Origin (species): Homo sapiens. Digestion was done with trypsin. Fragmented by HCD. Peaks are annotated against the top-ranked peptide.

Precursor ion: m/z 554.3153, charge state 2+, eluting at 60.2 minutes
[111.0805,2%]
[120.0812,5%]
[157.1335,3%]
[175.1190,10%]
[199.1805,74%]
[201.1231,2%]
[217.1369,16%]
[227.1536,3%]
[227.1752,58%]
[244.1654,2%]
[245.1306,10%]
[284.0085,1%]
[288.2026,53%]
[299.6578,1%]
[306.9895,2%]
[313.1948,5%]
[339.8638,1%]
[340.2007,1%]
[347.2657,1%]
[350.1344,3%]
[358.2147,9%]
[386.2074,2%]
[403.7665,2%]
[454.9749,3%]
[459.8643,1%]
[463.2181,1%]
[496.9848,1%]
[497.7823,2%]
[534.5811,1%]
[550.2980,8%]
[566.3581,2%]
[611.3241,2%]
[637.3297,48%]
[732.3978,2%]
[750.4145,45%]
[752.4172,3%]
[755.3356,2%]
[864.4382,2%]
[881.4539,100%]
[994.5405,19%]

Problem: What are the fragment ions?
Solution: y1 = 175.12, y2 = 288.20, y4 = 550.30, y5 = 637.33, y6 = 750.41, y7 = 881.45, y8 = 994.54, b2 = 227.18, b3 = 358.21, y3-NH3 = 386.21, y6-H2O = 732.40, a2 = 199.18, internal-LS = 201.12, internal-LM-CO = 217.14, internal-LM = 245.13, internal-SFD = 350.13, internal-LSFD = 463.22, imm. F = 120.08

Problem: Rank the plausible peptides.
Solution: ILMLSFDLR
Posterior probability: 99%

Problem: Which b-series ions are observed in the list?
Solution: b2 and b3.

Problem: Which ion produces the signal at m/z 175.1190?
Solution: The signal at m/z 175.1190 corresponds to y1, namely the last residue (R), charge 1+.

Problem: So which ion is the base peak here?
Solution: mz=881.4539; ion=y7; description=the last 7 residues (MLSFDLR), charge 1+